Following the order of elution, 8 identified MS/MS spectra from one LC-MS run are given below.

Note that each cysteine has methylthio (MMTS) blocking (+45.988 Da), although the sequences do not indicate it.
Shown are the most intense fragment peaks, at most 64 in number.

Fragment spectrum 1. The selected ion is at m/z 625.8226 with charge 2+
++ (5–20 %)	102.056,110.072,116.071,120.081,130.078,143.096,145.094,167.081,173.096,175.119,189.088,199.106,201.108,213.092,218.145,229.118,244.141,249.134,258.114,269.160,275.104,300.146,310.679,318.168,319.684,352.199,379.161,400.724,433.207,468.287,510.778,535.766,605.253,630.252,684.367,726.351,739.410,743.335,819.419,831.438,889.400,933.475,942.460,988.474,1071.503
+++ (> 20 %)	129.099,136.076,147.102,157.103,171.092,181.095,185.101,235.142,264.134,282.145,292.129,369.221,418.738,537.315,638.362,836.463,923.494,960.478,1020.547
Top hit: [Acetyl]-STPSPTTPAPPR, 0.99
Monoisotopic mass: 1249.6303 Da
Precursor neutral mass: 1249.631 Da
Assigned peaks: 537.315 -> y(5) | 836.463 -> y(8) | 1020.547 -> y(10) | 923.494 -> y(9) | 418.738 -> y(8)++ | 638.362 -> y(6) | 369.221 -> y(3) | 282.145 -> PSP internal | 264.134 -> PSP-H2O internal | 739.410 -> y(7) | 310.679 -> y(6)-H2O++ | 175.119 -> y(1) | 352.199 -> y(3)-NH3 | 102.056 -> a(1) | 510.778 -> y(10)++ | 319.684 -> y(6)++

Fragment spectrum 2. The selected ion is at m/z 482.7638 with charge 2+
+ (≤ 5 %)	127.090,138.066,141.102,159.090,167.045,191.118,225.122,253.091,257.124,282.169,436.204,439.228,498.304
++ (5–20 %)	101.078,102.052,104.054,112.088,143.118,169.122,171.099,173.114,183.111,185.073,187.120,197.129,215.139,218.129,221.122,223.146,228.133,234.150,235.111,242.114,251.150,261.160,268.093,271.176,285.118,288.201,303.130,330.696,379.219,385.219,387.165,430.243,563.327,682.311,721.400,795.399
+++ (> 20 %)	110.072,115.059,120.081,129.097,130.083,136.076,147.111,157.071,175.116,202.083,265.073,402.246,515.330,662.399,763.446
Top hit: SNTFINLR, 0.99
Monoisotopic mass: 963.5138 Da
Precursor neutral mass: 963.513 Da
Assigned peaks: 120.081 -> immonium F | 515.330 -> y(4) | 175.116 -> y(1) | 662.399 -> y(5) | 763.446 -> y(6) | 202.083 -> b(2) | 402.246 -> y(3) | 385.219 -> y(3)-NH3 | 271.176 -> y(2)-NH3 | 285.118 -> b(3)-H2O | 288.201 -> y(2) | 430.243 -> y(7)-H2O++ | 228.133 -> IN internal | 303.130 -> b(3) | 112.088 -> immonium R-NH3 | 261.160 -> FI internal | 498.304 -> y(4)-NH3

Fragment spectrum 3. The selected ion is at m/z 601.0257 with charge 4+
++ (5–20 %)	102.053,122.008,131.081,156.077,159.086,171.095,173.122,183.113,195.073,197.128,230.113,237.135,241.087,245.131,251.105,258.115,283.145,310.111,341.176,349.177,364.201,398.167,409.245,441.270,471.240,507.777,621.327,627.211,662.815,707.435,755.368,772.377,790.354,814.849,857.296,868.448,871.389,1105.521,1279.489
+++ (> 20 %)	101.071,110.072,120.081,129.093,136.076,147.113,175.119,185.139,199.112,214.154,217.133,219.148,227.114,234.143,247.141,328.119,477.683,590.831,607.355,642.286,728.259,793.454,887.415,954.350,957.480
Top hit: QESAPFLLHVHTSPETCEDSK, 0.99
Monoisotopic mass: 2400.0726 Da
Precursor neutral mass: 2400.074 Da
Assigned peaks: 120.081 -> immonium F | 234.143 -> y(2) | 110.072 -> immonium H | 477.683 -> y(8)++ | 728.259 -> y(6) | 954.350 -> y(8) | 147.113 -> y(1) | 101.071 -> a(1) | 328.119 -> b(3)-NH3 | 642.286 -> b(6)-H2O | 398.167 -> b(4)-H2O | 230.113 -> a(2) | 814.849 -> y(14)++ | 871.389 -> y(15)++ | 349.177 -> y(3) | 627.211 -> y(5) | 868.448 -> b(8)-H2O | 857.296 -> y(7) | 755.368 -> b(7)-H2O | 621.327 -> b(11)-H2O++ | 1279.489 -> y(11)

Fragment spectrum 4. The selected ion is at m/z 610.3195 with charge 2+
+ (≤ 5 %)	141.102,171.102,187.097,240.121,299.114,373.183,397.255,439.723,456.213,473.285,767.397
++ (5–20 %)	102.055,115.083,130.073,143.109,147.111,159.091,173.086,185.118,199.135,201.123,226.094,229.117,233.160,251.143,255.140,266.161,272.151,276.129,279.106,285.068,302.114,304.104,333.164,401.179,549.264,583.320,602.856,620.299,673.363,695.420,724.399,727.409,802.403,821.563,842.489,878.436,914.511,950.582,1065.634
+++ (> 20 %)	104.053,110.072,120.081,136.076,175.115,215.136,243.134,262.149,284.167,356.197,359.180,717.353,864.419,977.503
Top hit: LEIFPAATDSR, 0.99
Monoisotopic mass: 1218.6245 Da
Precursor neutral mass: 1218.624 Da
Assigned peaks: 717.353 -> y(7) | 243.134 -> b(2) | 215.136 -> a(2) | 262.149 -> y(2) | 120.081 -> immonium F | 864.419 -> y(8) | 359.180 -> y(7)++ | 977.503 -> y(9) | 620.299 -> y(6) | 549.264 -> y(5) | 102.055 -> immonium E | 724.399 -> b(7)-H2O

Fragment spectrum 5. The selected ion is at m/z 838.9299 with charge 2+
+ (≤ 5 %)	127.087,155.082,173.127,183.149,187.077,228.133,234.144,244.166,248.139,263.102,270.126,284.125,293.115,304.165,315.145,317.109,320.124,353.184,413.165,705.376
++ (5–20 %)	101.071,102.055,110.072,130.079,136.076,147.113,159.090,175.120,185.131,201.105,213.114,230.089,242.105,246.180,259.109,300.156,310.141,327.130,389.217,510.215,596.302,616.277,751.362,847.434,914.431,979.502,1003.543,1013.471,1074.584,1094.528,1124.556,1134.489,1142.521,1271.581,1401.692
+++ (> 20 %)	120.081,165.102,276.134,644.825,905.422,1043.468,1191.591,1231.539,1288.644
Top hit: FQIPPDAELQYEVK, 0.99
Monoisotopic mass: 1675.8457 Da
Precursor neutral mass: 1675.845 Da
Assigned peaks: 276.134 -> b(2) | 644.825 -> y(11)++ | 1288.644 -> y(11) | 120.081 -> immonium F | 1191.591 -> y(10) | 259.109 -> b(2)-NH3 | 596.302 -> y(10)++ | 147.113 -> y(1) | 136.076 -> immonium Y | 102.055 -> immonium E | 979.502 -> y(8) | 246.180 -> y(2) | 1094.528 -> y(9) | 101.071 -> immonium Q | 389.217 -> b(3) | 310.141 -> PPD internal | 248.139 -> a(2) | 413.165 -> PDAE internal | 293.115 -> YE internal | 284.125 -> PDA internal

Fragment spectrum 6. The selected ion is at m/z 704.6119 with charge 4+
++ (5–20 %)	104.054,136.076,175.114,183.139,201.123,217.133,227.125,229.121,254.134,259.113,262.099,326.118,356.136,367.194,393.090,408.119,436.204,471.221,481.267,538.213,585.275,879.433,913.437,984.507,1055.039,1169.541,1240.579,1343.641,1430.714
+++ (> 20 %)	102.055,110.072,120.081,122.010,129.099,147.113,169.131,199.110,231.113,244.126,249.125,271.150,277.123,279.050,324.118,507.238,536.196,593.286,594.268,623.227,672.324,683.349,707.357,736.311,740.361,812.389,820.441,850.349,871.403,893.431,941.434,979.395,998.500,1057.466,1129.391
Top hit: LPGHAGSVNELAFHPEEPIILSASSDK, 0.90
Monoisotopic mass: 2814.4188 Da
Precursor neutral mass: 2814.418 Da
Assigned peaks: 893.431 -> b(17)++ | 998.500 -> b(19)++ | 707.357 -> y(7) | 594.268 -> y(6) | 120.081 -> immonium F | 102.055 -> immonium E | 820.441 -> y(8) | 507.238 -> y(5) | 110.072 -> immonium H | 147.113 -> y(1) | 1055.039 -> b(20)++ | 436.204 -> y(4) | 1430.714 -> b(14)

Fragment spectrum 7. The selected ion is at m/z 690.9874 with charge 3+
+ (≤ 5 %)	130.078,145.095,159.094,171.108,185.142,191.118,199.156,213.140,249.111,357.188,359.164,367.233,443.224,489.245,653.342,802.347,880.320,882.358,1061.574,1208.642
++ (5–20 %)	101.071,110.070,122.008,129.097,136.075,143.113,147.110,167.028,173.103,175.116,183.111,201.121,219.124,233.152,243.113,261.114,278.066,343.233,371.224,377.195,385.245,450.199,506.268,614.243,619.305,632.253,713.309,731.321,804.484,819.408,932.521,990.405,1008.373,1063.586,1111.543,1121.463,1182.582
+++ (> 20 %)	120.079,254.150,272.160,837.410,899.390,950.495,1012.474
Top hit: DKDDGTVCQLLFANQTEK, 0.90
Monoisotopic mass: 2069.9398 Da
Precursor neutral mass: 2069.940 Da
Assigned peaks: 837.410 -> y(7) | 120.079 -> immonium F | 950.495 -> y(8) | 731.321 -> b(7) | 1008.373 -> b(9) | 619.305 -> y(5) | 101.071 -> immonium Q | 1121.463 -> b(10) | 819.408 -> y(7)-H2O | 713.309 -> b(7)-H2O | 632.253 -> b(6) | 1063.586 -> y(9) | 147.110 -> y(1) | 614.243 -> b(6)-H2O | 880.320 -> b(8)
Likely interfering peptide: VTAVIPCFPYAR/2 at m/z 691.85, with 272.160 -> b(3) | 653.342 -> y(5) | 899.390 -> y(7) | 1012.474 -> y(8) | 1111.543 -> y(9) | 1182.582 -> y(10)

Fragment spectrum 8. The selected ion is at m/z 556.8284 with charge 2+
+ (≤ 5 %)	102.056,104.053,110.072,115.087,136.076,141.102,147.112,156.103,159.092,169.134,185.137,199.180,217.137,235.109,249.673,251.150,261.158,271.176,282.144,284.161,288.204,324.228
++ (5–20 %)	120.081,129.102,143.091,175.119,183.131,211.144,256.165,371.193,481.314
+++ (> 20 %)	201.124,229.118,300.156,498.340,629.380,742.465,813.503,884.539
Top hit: DIAALMPLLR, 0.99
Monoisotopic mass: 1111.6424 Da
Precursor neutral mass: 1111.642 Da
Assigned peaks: 201.124 -> a(2) | 884.539 -> y(8) | 229.118 -> b(2) | 498.340 -> y(4) | 813.503 -> y(7) | 742.465 -> y(6) | 629.380 -> y(5) | 300.156 -> b(3) | 371.193 -> b(4) | 175.119 -> y(1) | 481.314 -> y(4)-NH3 | 256.165 -> IAA internal | 211.144 -> PL internal | 104.053 -> immonium M | 288.204 -> y(2) | 271.176 -> y(2)-NH3 | 324.228 -> PLL internal | 282.144 -> b(3)-H2O

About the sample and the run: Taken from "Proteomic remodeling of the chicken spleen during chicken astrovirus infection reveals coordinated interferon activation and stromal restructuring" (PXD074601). Derived from Gallus gallus. Experimental condition: strain: specific-pathogen-free White Leghorn; material: spleen; time: 4 days post-infection. The enzyme used for digestion was trypsin. Acquisition was done on Q Exactive.